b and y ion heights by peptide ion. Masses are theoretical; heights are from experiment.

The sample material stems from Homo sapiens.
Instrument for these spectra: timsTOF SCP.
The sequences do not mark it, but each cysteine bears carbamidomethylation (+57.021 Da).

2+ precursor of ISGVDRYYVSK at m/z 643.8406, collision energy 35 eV
333.2133=82 = y3+
496.2766=43 = y4+
628.3413=48 = b6+
791.4046=69 = b7+
954.4680=100 = b8+
1029.5364=30 = y8+
1053.5364=56 = b9+

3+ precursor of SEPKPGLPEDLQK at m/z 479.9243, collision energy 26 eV
217.0819=91 = b2+
275.1714=59 = y2+
365.1925=67 = y6++
388.2554=94 = y3+
421.7346=80 = y7++
498.7717=77 = y9++
503.2824=34 = y4+
596.3038=58 = b6+
611.3455=70 = y11++
632.3250=100 = y5+
709.3879=23 = b7+
729.3777=55 = y6+
899.4833=74 = y8+
996.5360=45 = y9+
1124.6310=34 = y10+

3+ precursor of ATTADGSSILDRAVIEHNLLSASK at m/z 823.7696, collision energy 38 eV
345.1768=32 = b4+
392.2140=66 = y4+
435.2456=100 = y8++
460.2038=35 = b5+
505.2980=88 = y5+
517.2253=36 = b6+
604.2573=62 = b7+
630.3149=43 = b13++
691.2893=44 = b8+
732.4250=49 = y7+
736.3912=45 = b15++
869.4839=40 = y8+
933.5258=41 = y17++
977.0418=67 = y18++
983.0054=44 = b19++
1005.5526=56 = y19++
1063.0660=44 = y20++
1098.5846=37 = y21++
1111.6106=38 = y10+
1149.1084=37 = y22++
1199.6322=43 = y23++

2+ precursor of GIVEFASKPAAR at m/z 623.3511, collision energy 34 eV
399.2238=80 = b4+
414.2459=100 = y4+
542.3409=47 = y5+
546.2922=23 = b5+
617.3293=51 = b6+
629.3729=88 = y6+
700.4100=58 = y7+
704.3614=27 = b7+
832.4564=24 = b8+
847.4785=94 = y8+
976.5211=59 = y9+
1075.5895=34 = y10+

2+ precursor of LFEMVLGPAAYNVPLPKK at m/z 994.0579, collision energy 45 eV
261.1598=100 = b2+
390.2024=100 = b3+
521.2429=81 = b4+
582.3973=8 = y5+
620.3112=86 = b5+
790.4167=60 = b7+
1029.5438=8 = b10+
1367.8046=33 = y13+

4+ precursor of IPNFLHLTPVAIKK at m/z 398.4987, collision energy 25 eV
325.1870=48 = b3+
388.2918=23 = y3+
459.3289=79 = y4+
503.8240=100 = y9++
558.3973=61 = y5+
655.4501=51 = y6+
722.3984=21 = b6+
869.5818=89 = y8+

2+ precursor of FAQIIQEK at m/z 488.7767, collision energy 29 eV
347.1714=68 = b3+
404.2140=75 = y3+
460.2554=100 = b4+
517.2980=40 = y4+
630.3821=78 = y5+
701.3981=40 = b6+
758.4407=53 = y6+
829.4778=27 = y7+
830.4407=64 = b7+

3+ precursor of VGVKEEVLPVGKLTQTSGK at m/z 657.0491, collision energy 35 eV
291.1663=73 = y3+
392.2140=34 = y4+
431.7533=72 = y8++
460.2640=67 = y9++
476.2791=83 = b9++
509.7982=71 = y10++
513.3031=38 = b5+
520.2726=31 = y5+
558.3246=100 = y11++
614.8666=65 = y12++
621.3203=73 = y6+
642.3457=28 = b6+
674.9136=53 = b13++
734.4043=22 = y7+
741.4141=39 = b7+
793.4434=41 = y15++
854.4982=45 = b8+
862.4993=41 = y8+
919.5208=61 = y9+
935.5358=50 = y18++
1115.6418=38 = y11+

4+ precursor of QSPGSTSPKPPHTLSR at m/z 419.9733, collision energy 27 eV
404.2272=73 = y7++
476.2827=100 = y4+
516.8011=87 = y9++
613.3416=48 = y5+
710.3944=55 = y6+
807.4471=38 = y7+

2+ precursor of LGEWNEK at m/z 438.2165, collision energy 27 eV
276.1554=33 = y2+
390.1983=13 = y3+
576.2776=24 = y4+
705.3203=16 = y5+
729.3203=18 = b6+
762.3417=100 = y6+

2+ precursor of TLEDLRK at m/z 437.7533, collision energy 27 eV
344.1816=24 = b3+
416.2980=31 = y3+
531.3250=41 = y4+
572.2926=20 = b5+
660.3675=100 = y5+
728.3937=37 = b6+
773.4516=57 = y6+

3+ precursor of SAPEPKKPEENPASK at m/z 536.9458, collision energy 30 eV
234.1448=8 = y2+
256.1292=8 = b3+
305.1819=16 = y3+
385.1718=9 = b4+
402.2347=12 = y4+
418.2372=16 = b8++
436.2114=11 = y8++
482.7585=7 = b9++
500.2589=12 = y9++
516.2776=8 = y5+
564.3064=10 = y10++
604.3013=17 = b11++
612.8328=100 = y11++
645.3203=13 = y6+
652.8277=8 = b12++
677.3541=5 = y12++
688.3463=8 = b13++
725.8804=56 = y13++
738.4145=8 = b7+
761.3990=14 = y14++
774.3628=18 = y7+
871.4156=19 = y8+
999.5106=7 = y9+
1127.6055=7 = y10+
1224.6583=7 = y11+

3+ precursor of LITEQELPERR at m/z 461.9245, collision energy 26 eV
331.2201=40 = y2+
464.2540=51 = y7++
528.7753=41 = y8++
557.3154=22 = y4+
579.2991=100 = y9++
635.8411=38 = y10++
670.3995=13 = y5+
799.4421=34 = y6+
924.5037=25 = b8+
927.5007=23 = y7+